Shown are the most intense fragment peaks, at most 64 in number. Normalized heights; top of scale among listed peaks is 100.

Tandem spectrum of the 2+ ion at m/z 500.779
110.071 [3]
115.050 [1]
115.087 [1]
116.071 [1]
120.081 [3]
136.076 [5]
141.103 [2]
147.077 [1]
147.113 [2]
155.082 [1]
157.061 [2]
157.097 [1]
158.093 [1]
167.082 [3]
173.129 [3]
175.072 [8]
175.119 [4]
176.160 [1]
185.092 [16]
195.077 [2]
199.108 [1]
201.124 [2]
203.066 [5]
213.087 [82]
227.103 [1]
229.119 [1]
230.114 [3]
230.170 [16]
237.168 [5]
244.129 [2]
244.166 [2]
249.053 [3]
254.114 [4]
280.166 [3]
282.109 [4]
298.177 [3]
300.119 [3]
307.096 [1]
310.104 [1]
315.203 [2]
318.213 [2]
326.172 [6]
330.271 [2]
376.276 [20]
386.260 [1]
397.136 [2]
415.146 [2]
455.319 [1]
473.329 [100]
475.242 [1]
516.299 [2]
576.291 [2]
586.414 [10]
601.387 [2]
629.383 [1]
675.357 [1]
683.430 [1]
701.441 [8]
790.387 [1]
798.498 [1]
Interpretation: DPSDLPK(+229.16)
Probability correct: 70%
Peaks accounted for:
175.072 → int(SD-CO)
185.092 → a2
195.077 → b2-H2O
201.124 → int(DL-CO)
203.066 → int(SD)
213.087 → b2
229.119 → int(DL)
230.170 → intact tag
282.109 → b3-H2O
300.119 → b3
326.172 → int(DLP)
376.276 → y1
397.136 → b4-H2O
415.146 → b4
455.319 → y2-H2O
473.329 → y2
586.414 → y3
683.430 → y4-H2O
701.441 → y4

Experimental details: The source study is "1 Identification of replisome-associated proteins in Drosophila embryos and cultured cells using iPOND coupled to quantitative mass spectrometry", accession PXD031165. Sample: Drosophila melanogaster. Sample details: extract: iPOND streptavidin pull-down of EdU-labelled nascent chromatin; multiplexed conditions: EdU pulse and thymidine chase replicates. The proteins were cleaved with trypsin. Spectra were acquired by HCD fragmentation.